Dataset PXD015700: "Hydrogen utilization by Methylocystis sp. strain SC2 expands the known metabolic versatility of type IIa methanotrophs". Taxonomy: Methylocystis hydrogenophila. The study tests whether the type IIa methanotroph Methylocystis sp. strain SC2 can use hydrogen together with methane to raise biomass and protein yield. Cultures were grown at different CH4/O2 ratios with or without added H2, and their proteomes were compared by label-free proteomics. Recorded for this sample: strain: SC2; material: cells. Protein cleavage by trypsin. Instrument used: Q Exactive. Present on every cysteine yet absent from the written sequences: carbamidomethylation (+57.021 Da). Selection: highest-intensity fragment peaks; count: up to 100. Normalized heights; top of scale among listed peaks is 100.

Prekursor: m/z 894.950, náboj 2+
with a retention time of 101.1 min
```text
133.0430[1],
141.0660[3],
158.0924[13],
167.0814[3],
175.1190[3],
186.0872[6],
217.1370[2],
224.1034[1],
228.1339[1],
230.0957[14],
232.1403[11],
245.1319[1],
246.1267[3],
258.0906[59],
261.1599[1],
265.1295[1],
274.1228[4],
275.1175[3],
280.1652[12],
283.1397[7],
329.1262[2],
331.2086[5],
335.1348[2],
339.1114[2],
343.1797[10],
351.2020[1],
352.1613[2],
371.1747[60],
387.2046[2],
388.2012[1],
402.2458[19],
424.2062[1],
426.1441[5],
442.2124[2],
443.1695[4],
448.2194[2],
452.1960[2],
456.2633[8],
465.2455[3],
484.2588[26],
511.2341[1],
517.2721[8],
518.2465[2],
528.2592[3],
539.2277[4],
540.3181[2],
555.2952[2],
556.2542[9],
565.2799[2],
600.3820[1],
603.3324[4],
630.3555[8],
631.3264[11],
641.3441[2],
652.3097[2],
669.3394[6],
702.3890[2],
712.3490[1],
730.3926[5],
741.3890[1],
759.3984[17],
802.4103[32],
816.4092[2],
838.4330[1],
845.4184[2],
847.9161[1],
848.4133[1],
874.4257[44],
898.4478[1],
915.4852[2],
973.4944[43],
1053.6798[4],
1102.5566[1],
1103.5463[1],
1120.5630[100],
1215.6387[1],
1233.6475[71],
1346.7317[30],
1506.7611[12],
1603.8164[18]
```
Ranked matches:
  NAPCIIFVDEIDAVGR (99%)
Bond coverage: 14 of 15; Neutral mass: 1787.885 Da; Order not shown by the fragments: N1-A2
Annotation: 133.0430 = Imm-C(cam) | 158.0924 = a_2 | 175.1190 = y_1 | 186.0872 = b_2 | 228.1339 = int. AVG | 230.0957 = int. PC-28 | 232.1403 = y_2 | 246.1267 = int. CI-28 | 258.0906 = int. PC | 261.1599 = int. IF | 265.1295 = b_3-18 | 274.1228 = int. CI | 283.1397 = b_3 | 329.1262 = int. APC | 331.2086 = y_3 | 371.1747 = int. PCI | 387.2046 = int. CII | 402.2458 = y_4 | 426.1441 = b_4-17 | 442.2124 = int. APCI | 443.1695 = b_4 | 484.2588 = int. PCII | 517.2721 = y_5 | 528.2592 = a_5 | 539.2277 = b_5-17 | 556.2542 = b_5 | 630.3555 = y_6 | 631.3264 = int. PCIIF | 641.3441 = a_6 | 652.3097 = b_6-17 | 669.3394 = b_6 | 730.3926 = int. PCIIFV | 741.3890 = y_7-18 | 759.3984 = y_7 | 802.4103 = y_14^2 | 816.4092 = b_7 | 874.4257 = y_8 | 898.4478 = b_8-17 | 973.4944 = y_9 | 1102.5566 = y_10-18 | 1103.5463 = y_10-17 | 1120.5630 = y_10 | 1215.6387 = y_11-18 | 1233.6475 = y_11 | 1346.7317 = y_12 | 1506.7611 = y_13 | 1603.8164 = y_14